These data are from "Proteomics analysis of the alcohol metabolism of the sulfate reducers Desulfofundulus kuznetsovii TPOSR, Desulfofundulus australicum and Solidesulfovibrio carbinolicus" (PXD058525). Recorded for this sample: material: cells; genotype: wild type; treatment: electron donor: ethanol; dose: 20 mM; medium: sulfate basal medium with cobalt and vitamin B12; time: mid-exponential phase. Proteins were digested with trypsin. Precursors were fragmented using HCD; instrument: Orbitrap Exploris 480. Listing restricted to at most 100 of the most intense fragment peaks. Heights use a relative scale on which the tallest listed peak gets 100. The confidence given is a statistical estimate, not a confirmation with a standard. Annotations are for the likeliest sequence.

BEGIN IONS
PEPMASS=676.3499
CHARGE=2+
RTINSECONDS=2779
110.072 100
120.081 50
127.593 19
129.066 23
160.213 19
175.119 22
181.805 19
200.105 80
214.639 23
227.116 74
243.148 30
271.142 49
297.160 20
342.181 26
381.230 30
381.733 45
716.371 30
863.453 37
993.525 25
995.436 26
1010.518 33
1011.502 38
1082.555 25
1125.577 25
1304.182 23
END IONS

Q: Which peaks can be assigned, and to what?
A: 227.116 is y2+; 716.371 is y6+; 863.453 is y7+; 1010.518 is y8+; 129.066 is b2+; 200.105 is b3+; 271.142 is b4+; 342.181 is b5+; 1125.577 is b11+; 243.148 is a4+; 110.072 is imm H; 120.081 is imm F

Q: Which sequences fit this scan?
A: GAAAAFFKDVFHA
Confidence: confident, 99%
Lower-ranked matches: none

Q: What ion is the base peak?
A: What appears at m/z 110.072 is imm H, namely the immonium ion of histidine.

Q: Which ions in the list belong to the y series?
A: y2, y6, y7 and y8.